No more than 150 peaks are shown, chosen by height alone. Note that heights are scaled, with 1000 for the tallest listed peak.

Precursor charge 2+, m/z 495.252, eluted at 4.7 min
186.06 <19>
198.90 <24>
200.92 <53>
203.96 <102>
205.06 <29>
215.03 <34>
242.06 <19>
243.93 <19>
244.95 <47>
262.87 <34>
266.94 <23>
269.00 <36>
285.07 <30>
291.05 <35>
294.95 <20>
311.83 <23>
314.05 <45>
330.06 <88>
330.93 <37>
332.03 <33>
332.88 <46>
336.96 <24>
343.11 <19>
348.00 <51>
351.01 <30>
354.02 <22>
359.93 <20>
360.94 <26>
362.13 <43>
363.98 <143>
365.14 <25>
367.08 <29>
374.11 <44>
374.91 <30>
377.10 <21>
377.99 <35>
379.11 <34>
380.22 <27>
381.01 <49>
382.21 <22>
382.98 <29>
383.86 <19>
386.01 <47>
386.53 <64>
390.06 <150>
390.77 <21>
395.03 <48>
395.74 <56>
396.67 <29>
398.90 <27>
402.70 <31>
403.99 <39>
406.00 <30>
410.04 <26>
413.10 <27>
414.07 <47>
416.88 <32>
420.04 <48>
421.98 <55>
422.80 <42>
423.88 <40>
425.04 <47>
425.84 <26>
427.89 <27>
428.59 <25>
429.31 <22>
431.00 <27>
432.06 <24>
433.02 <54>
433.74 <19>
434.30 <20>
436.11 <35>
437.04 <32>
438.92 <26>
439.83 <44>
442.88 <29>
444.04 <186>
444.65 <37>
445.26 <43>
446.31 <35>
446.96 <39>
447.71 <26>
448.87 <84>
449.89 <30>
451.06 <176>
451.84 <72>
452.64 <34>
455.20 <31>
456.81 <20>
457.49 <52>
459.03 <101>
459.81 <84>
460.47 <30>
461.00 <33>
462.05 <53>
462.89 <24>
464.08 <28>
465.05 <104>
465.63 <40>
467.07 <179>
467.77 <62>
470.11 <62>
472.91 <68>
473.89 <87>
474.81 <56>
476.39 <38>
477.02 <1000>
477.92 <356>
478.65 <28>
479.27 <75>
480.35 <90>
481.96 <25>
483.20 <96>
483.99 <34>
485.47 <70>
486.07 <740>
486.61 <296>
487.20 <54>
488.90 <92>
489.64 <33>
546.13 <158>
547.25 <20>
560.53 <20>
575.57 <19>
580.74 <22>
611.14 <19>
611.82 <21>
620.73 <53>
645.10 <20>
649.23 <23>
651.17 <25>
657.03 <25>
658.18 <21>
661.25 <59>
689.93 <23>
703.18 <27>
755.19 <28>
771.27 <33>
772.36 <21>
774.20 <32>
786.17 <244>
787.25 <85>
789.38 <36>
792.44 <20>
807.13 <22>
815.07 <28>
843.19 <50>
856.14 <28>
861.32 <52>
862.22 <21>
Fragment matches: 203.96 -> y2 +GK, 390.06 -> y4 +GE, 546.13 -> y5 +R, 444.04 -> b4, 786.17 -> b7 +RGE, 771.27 -> y7-H2O, 486.07 -> precursor-H2O^2+, 547.25 -> y5 M+1, 772.36 -> y7-H2O M+1, 787.25 -> b7 M+1
Proposed peptide: SLQDRGEGK
Match probability: 99%
Other contenders: n/a
Bond coverage: 3 of 8; Protein match: Plasma protease C1 inhibitor (SERPING1, P05155); Neutral mass: 988.489 Da

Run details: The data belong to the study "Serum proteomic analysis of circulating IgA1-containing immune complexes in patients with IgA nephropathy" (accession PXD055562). The sample comes from Homo sapiens. The peptides come from proteins digested with trypsin. Mass spectrometer used: LTQ Orbitrap Velos. Fragment masses are of low resolution, good to about 0.5 m/z.